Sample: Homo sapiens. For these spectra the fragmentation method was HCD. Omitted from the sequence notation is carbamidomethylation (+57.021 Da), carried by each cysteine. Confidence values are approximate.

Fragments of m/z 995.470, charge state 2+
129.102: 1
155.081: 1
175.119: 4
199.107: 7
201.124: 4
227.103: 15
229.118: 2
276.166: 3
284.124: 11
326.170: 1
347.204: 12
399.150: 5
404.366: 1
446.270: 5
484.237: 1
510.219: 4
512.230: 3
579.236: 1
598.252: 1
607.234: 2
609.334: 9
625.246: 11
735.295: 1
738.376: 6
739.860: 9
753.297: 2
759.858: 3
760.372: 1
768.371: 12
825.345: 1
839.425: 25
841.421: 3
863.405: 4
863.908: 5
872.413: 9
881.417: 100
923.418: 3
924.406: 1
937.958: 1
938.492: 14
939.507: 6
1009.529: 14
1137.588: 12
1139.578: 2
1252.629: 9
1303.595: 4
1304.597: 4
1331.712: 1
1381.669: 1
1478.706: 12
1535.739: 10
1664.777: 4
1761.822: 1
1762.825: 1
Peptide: DLPEGPEDQAVTEYVATR
How sure: 99%
Alternatives: none found
PTMs: none
Molecular formula: C85H132N22O33
Calculated monoisotopic mass: 1988.9327 Da
Bonds covered: 16 of 17
Taxon: Homo sapiens
Precursor neutral mass: 1988.925 Da
Residues whose order the peaks leave open: E7-D8
What each peak is: y1 (175.12), y2 (276.17), y3 (347.20), y4 (446.27), y5 (609.33), y6 (738.38), y7 (839.43), y8 (938.49), y9 (1009.53), y10 (1137.59), y12 (1381.67), y13 (1478.71), y13^2 (739.86), y14 (1535.74), y14^2 (768.37), y15 (1664.78), y16 (1761.82), y16^2 (881.42), y17^2 (937.96), b2 (229.12), b3 (326.17), b5 (512.23), y14-NH3^2 (759.86), y16-H2O^2 (872.41), a2 (201.12), a5 (484.24), int GP (155.08), int PE-CO (199.11), int PE (227.10), int PEG (284.12), int GPED (399.15), int PEGPE (510.22), int PEGPED (625.25), y16 iso1 (1762.83)